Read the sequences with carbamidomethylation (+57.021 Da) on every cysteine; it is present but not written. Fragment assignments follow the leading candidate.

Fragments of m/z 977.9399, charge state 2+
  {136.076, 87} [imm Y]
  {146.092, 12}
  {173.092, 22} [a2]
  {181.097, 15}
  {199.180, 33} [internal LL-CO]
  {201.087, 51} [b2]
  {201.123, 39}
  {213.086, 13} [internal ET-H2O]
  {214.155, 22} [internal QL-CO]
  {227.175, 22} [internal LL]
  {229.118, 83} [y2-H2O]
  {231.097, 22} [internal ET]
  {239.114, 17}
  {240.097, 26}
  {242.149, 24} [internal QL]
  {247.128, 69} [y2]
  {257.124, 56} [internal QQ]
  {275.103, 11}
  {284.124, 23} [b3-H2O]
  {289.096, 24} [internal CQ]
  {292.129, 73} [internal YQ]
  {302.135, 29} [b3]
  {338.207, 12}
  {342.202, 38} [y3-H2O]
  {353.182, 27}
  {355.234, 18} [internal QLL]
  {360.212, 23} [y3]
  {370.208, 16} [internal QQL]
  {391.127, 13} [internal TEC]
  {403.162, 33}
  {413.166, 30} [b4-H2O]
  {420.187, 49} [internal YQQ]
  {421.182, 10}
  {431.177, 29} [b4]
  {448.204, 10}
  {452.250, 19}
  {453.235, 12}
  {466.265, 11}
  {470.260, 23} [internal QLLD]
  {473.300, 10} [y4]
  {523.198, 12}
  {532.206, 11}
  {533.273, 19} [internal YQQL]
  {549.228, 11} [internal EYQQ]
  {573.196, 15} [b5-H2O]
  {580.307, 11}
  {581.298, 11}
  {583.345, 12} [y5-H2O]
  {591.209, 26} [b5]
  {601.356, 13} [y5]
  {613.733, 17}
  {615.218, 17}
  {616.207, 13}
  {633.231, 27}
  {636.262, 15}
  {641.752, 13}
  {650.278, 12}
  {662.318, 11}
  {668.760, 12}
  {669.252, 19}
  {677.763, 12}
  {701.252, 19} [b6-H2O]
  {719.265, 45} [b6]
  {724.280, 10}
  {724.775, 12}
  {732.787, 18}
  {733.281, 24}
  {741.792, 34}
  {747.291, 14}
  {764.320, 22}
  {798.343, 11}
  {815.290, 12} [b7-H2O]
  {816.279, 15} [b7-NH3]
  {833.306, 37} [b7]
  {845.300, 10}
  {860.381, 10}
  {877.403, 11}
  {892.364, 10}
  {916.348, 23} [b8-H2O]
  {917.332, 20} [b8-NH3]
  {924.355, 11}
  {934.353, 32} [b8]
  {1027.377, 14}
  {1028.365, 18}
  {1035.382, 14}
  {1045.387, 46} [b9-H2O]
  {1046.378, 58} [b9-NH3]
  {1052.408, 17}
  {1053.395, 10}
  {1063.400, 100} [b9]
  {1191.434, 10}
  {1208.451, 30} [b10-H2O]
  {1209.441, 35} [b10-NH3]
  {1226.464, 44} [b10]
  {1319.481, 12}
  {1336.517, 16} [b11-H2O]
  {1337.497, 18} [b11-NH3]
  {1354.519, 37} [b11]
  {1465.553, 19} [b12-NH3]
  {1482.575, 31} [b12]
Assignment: AETECQNTEYQQLLDI
Estimated probability: 99%
Modifications: only the fixed ones
Elemental formula: C81H127N21O33S
Monoisotopic mass: 1953.8626 Da
Mass error: +1.4 ppm
Intensity explained: 68%
Protein's organism: Homo sapiens
Order not shown by the fragments: A1-E2, D15-I16

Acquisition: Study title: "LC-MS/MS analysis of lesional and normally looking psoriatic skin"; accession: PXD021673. Biological source: Homo sapiens. The enzyme used for digestion was trypsin. MS2 spectra: HCD, acquired on Q Exactive.